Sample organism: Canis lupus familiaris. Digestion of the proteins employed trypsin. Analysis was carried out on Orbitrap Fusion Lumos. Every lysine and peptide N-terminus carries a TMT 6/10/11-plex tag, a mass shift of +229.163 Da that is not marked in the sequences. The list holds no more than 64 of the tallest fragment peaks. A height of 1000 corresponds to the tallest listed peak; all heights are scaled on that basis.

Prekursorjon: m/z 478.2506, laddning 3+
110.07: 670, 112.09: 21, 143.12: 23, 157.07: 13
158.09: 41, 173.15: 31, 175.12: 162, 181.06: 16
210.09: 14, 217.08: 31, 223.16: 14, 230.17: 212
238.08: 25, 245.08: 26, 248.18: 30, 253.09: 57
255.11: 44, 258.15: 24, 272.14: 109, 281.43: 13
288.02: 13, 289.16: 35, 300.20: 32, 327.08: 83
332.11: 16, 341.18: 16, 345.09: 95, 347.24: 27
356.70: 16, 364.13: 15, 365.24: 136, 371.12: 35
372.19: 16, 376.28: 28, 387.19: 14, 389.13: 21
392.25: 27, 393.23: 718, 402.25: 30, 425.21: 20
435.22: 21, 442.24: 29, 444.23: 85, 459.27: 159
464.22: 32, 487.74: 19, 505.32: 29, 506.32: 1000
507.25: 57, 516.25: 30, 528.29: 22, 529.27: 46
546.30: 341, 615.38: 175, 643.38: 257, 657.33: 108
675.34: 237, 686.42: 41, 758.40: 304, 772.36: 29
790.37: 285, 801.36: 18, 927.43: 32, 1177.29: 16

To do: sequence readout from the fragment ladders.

The precursor sits at m/z 478.2506 with charge 3+, so the neutral mass is 1431.730 Da.

From the C-terminus, the y series, with water plus one proton (19.018) as its origin:
y1 175.12: +156.10 = R
y2 289.16: +114.04 = N
y3 402.25: +113.09 = L/I
y4 459.27: +57.02 = G
y5 546.30: +87.03 = S
y6 675.34: +129.04 = E
y7 790.37: +115.03 = D
y8 927.43: +137.06 = H
Remaining mass between the last y ion and MH+: 505.31 = a gap that may be L/I + Y, after taking off the terminal +229.16 (this step gives no order)

b ladder as read from the N-terminus, with a proton (1.007) as the base:
b1 393.23: +392.22 = Y with the terminal +229.16
b2 506.32: +113.09 = L/I
b3 643.38: +137.06 = H
b4 758.40: +115.02 = D

Matched peptide: YLHDESGLNR. Calculated mass: 1431.731 Da. Caveat: nothing in these steps tells L from I.

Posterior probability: 99%
Assigned peaks:
506.32,b2
393.23,b1
110.07,imm(H)
546.30,y5
758.40,b4
790.37,y7
643.38,b3
675.34,y6
230.17,intact tag
615.38,a3
175.12,y1
459.27,y4
365.24,a1
272.14,y2-17
657.33,y6-18
444.23,b5(2+)
253.09,internal HD
507.25,b7-18(2+)
529.27,y5-17
158.09,y1-17
289.16,y2
927.43,y8
464.22,y8(2+)
217.08,internal ES
516.25,b7(2+)
402.25,y3
442.24,y4-17
772.36,y7-18
245.08,internal DE
258.15,internal SGL
528.29,y5-18
112.09,imm(R-17)
435.22,b5-18(2+)
389.13,internal DESG
487.74,b6(2+)
332.11,internal DES
372.19,internal SGLN
387.19,internal ESGL